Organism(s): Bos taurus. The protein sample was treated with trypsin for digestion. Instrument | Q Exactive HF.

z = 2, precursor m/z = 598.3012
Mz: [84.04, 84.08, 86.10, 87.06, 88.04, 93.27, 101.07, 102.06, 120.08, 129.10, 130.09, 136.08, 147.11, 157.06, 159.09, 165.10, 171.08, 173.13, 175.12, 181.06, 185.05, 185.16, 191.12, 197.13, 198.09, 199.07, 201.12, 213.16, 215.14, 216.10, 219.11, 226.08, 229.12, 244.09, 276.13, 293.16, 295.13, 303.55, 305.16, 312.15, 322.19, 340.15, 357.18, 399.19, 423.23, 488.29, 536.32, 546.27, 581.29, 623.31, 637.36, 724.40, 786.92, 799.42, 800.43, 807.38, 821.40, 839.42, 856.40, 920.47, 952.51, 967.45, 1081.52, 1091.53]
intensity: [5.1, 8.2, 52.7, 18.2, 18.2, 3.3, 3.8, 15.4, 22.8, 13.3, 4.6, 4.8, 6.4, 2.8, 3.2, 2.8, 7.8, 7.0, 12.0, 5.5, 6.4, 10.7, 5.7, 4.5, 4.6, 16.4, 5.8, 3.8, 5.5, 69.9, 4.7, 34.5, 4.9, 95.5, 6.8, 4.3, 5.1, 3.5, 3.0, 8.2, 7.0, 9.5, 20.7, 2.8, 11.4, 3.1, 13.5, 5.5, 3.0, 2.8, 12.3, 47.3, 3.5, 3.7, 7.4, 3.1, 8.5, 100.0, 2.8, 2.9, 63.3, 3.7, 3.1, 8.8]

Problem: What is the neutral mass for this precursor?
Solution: That works out to 1194.588 Da: (m/z − 1.00728) × 2.

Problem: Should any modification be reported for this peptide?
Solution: No, there is none to report.

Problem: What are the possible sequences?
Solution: {"NEIDSTLTFR": 0.99}

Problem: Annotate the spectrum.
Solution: {"immonium E-H2O": 84.04, "immonium L/I": 86.10, "a(1)": 87.06, "immonium D": 88.04, "immonium E": 102.06, "immonium F": 120.08, "y(1)": 175.12, "int. TL-H2O": 197.13, "int. ID-CO": 201.12, "int. TL": 215.14, "a(2)": 216.10, "b(2)-H2O": 226.08, "int. ID": 229.12, "b(2)": 244.09, "y(2)-NH3": 305.16, "y(2)": 322.19, "b(3)-NH3": 340.15, "b(3)": 357.18, "y(3)": 423.23, "y(4)": 536.32, "y(5)": 637.36, "y(6)": 724.40, "y(7)-H2O": 821.40, "y(7)": 839.42, "b(8)-H2O": 856.40, "y(8)": 952.51}

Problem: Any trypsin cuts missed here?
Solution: Zero.

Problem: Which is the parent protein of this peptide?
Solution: Succinate dehydrogenase [ubiquinone] iron-sulfur subunit, mitochondrial (SDHB, Q3T189), residues 81 to 90.

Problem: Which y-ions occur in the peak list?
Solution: y1, y2, y3, y4, y5, y6, y7 and y8.

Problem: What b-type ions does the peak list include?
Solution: b2 and b3.